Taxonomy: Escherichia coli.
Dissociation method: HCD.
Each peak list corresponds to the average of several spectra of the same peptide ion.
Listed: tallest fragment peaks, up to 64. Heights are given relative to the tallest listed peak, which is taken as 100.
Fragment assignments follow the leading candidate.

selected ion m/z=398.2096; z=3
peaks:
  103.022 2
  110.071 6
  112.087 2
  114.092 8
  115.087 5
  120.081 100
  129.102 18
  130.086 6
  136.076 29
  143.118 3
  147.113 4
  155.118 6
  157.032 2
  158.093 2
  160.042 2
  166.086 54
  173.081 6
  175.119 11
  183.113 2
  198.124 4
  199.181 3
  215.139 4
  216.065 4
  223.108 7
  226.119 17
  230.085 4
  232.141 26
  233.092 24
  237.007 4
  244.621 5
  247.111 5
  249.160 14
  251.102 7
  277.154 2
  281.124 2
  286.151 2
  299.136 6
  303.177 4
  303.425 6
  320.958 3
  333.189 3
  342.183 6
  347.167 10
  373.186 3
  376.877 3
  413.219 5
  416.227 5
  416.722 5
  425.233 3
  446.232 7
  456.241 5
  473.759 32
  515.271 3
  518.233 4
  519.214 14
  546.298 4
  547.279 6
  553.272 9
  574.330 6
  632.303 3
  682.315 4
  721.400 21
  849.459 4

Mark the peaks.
{"immonium R-NH3": 112.09, "immonium F": 120.08, "y(1)-NH3": 158.09, "y(1)": 175.12, "b(2)-CH4SO": 183.11, "int(PQ-CO)": 198.12, "int(PQ)": 226.12, "y(2)": 232.14, "b(2)": 247.11, "y(3)": 347.17, "int(PQF)": 373.19, "p-CH4SO(3+)": 376.88, "y(7)-H2O(2+)": 416.23, "y(7)-NH3(2+)": 416.72, "y(7)(2+)": 425.23, "y(4)": 446.23, "y(8)(2+)": 473.76, "y(9)-CH4SO(2+)": 515.27, "y(9)(2+)": 547.28, "y(5)": 574.33, "y(6)": 721.40, "y(7)": 849.46}

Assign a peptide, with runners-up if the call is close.
VM(+15.99)PQFKVDGR, probability 99%

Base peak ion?
At m/z 120.081 the ion is immonium F, which denotes the immonium ion of phenylalanine.

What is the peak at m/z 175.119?
m/z: 175.119 | Ion: y(1) | Description: the last residue (R), charge 1+